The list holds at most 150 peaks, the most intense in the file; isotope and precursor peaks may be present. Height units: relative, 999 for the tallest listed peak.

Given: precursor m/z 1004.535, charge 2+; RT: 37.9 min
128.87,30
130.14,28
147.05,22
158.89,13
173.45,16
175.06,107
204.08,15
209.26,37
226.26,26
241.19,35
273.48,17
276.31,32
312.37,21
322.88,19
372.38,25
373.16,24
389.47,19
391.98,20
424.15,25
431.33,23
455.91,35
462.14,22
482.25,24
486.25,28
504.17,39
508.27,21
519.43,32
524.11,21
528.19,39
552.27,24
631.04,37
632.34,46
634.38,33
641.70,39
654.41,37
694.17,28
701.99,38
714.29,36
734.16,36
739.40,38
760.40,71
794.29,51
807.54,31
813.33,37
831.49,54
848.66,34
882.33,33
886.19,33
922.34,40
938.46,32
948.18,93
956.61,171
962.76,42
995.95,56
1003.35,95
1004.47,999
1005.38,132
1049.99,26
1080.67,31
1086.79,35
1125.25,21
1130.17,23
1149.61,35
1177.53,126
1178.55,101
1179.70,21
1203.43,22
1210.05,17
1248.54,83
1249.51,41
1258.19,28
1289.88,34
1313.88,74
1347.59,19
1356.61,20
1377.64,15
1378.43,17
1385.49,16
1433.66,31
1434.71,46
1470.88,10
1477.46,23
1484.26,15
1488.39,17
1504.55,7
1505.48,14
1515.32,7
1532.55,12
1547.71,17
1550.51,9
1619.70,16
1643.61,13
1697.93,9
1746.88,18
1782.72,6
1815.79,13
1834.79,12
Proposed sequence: (ac)-AFKDAGKAPVEQEVAIHR (99%)
Modified residues: acetylation on the N-terminus
Formula: C89H142N26O27
Matched intensity: 23%
Bond coverage: 10 of 17
Source protein: Small ribosomal subunit protein uS10 (rps20.S, Q6DJJ7)
Organism: Xenopus laevis
Neutral mass: 2007.055 Da
Order not fixed by the main ion series: F2-K3, V10-I16
Interpreted peaks:
y1: 175.06
y2: 312.37
y9: 1080.67
y10: 1177.53
y11: 1248.54
y13: 1433.66
y14: 1504.55
y15: 1619.70
y17 2+: 948.18
b4: 504.17
b6: 632.34
b7: 760.40
b8: 831.49
b4-H2O: 486.25
b8-H2O: 813.33
b17-H2O: 1815.79
parent-H2O 2+: 995.95
y10 isotope: 1178.55
y11 isotope: 1249.51

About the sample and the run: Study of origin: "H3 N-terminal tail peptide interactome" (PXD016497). The sample is from Xenopus laevis. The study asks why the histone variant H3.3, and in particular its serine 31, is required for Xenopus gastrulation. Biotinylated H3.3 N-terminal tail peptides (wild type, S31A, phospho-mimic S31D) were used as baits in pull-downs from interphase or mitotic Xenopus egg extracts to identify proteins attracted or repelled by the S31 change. Sample details: material: egg extract; extract: biotinylated H3.3 N-terminal tail peptide pull-down, streptavidin beads. Proteolysis: trypsin. Fragmentation: HCD; instrument: Orbitrap Fusion. MS2 resolution: low (0.5 m/z tolerance).